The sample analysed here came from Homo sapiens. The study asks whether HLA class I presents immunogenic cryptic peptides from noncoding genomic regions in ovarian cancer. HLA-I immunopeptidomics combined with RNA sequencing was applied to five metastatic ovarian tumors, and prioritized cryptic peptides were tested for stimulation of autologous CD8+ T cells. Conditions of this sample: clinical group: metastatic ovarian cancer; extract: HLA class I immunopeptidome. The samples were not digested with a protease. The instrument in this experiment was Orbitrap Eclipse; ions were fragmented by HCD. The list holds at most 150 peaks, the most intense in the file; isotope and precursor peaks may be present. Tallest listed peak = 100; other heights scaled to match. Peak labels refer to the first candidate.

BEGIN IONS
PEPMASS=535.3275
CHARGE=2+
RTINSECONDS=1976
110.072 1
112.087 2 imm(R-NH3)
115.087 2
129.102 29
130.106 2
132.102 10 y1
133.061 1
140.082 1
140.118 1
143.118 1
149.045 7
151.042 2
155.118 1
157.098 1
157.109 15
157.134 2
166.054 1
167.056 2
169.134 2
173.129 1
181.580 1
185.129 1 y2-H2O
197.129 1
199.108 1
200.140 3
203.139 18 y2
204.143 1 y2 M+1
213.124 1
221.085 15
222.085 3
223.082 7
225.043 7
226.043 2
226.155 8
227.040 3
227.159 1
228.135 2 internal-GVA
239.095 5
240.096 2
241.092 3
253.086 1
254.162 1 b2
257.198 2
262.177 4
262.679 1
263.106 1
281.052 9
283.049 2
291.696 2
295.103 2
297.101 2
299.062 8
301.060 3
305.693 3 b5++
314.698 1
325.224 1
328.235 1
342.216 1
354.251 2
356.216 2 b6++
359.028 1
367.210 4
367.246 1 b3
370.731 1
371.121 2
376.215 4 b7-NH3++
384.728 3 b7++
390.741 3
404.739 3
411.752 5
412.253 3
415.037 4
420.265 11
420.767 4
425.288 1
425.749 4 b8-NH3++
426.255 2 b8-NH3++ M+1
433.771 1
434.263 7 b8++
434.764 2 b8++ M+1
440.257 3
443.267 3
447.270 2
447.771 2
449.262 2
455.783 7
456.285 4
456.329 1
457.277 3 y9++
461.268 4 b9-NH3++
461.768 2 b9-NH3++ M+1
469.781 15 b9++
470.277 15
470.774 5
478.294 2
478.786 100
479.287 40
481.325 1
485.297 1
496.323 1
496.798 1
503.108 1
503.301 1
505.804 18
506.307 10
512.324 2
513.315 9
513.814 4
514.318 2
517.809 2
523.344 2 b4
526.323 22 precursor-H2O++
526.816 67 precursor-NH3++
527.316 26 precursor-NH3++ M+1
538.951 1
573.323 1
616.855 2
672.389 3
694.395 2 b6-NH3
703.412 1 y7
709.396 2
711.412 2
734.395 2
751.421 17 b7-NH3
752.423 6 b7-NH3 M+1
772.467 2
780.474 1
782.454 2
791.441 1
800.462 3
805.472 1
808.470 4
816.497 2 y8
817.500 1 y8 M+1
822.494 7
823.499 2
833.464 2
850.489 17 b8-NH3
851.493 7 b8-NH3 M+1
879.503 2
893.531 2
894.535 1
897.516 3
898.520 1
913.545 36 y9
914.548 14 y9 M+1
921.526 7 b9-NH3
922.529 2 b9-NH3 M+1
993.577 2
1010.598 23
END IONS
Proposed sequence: RPLRSTGVAL, 0.99
Mods: none
Formula: C46H84N16O13
Calculated monoisotopic mass: 1068.6404 Da
Precursor error: +0.1 ppm
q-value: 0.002
From protein: Protein transport protein Sec23B (SEC23B, Q15437)
Position in protein: 261-270
Taxon: Homo sapiens
Precursor neutral mass: 1068.640 Da